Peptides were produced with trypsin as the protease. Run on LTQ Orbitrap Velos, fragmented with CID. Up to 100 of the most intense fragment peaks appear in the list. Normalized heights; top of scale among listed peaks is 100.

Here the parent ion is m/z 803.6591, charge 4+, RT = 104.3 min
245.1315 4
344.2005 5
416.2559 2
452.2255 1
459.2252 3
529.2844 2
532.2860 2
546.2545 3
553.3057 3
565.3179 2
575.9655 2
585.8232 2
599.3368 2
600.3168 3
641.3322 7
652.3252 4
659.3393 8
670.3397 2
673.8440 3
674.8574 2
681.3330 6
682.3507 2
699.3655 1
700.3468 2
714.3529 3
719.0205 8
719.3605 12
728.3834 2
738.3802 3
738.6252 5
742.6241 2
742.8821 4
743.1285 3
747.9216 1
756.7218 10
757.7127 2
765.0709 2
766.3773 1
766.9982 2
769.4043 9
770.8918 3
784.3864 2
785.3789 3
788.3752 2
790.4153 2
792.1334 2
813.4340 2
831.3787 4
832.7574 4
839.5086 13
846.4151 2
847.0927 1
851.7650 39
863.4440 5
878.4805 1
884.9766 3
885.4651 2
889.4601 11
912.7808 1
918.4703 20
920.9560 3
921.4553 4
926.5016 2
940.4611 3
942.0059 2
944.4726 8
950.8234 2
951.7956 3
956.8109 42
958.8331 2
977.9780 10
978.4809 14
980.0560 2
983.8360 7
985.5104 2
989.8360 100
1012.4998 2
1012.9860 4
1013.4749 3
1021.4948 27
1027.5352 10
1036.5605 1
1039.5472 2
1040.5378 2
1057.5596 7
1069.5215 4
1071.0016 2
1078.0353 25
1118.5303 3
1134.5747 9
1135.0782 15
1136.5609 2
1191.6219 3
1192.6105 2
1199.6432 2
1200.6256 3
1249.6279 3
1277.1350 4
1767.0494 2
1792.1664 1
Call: MLVDSIGDIIISNDGATILKEMDVDHPTAK [very strong]
PTMs: none | Molecular formula: C138H231N35O48S2 | Error: -2.5 ppm | Explained intensity: 74% | Cleavages seen: 15 of 29 | Precursor neutral mass: 3210.607 Da
Peak labels: [(245.1315, "b2"), (344.2005, "b3"), (459.2252, "b4"), (546.2545, "b5"), (553.3057, "y5"), (575.9655, "y16^3+"), (641.3322, "b6-18"), (652.3252, "y18^3+"), (659.3393, "b6"), (681.3330, "y19^3+"), (719.0205, "y20^3+"), (719.3605, "y20^3+ isotope"), (742.6241, "y28^4+"), (756.7218, "y21^3+"), (790.4153, "y14-18^2+"), (832.7574, "y23^3+"), (851.7650, "y24^3+"), (863.4440, "y16^2+"), (889.4601, "y25^3+"), (918.4703, "y26^3+"), (920.9560, "y17^2+"), (921.4553, "y17^2+ isotope"), (944.4726, "b9"), (956.8109, "y27^3+"), (977.9780, "y18^2+"), (978.4809, "y18^2+ isotope"), (989.8360, "y28^3+"), (1012.4998, "y19-18^2+"), (1012.9860, "y19-17^2+"), (1013.4749, "y9"), (1021.4948, "y19^2+"), (1027.5352, "y29^3+"), (1039.5472, "b10-18"), (1057.5596, "b10"), (1069.5215, "y20-17^2+"), (1078.0353, "y20^2+"), (1134.5747, "y21^2+"), (1135.0782, "y21^2+ isotope"), (1277.1350, "y24^2+")]